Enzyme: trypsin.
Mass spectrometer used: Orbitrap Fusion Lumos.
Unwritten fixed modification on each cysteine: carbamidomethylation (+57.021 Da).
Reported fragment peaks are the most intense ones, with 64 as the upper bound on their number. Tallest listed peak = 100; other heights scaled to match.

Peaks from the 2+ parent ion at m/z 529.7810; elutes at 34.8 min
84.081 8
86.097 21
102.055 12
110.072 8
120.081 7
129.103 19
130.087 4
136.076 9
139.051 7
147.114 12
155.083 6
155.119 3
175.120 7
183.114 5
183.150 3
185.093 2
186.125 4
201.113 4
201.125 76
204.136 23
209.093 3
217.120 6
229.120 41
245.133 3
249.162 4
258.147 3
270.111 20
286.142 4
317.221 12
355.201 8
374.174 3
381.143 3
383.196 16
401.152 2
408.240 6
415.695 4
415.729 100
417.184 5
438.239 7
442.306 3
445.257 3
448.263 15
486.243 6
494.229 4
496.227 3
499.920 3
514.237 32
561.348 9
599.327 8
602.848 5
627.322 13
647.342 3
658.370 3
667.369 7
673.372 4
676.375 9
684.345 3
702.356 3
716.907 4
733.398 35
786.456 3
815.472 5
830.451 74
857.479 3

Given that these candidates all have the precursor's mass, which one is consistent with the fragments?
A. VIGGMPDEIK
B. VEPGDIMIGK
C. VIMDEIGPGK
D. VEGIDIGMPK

B, namely VEPGDIMIGK. Matched b and y fragment ions: 1 for A, 11 for B, 2 for C and 6 for D.

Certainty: 99%
Fragment annotation: y1 (147.114), y2 (204.136), y3 (317.221), y4 (448.263), y5 (561.348), y6 (676.375), y7 (733.398), y8 (830.451), y8²⁺ (415.729), b2 (229.120), b4 (383.196), y1-H2O (129.103), y1-NH3 (130.087), y2-H2O (186.125), y6-H2O (658.370), a2 (201.125), a4 (355.201), int PG (155.083), int IM (245.133), int PGD (270.111), int GDI (286.142), int GDIM (417.184), int PGDIM (514.237), int PGDIMI (627.322), K-NH3 immonium (84.081), L/I immonium (86.097), E immonium (102.055)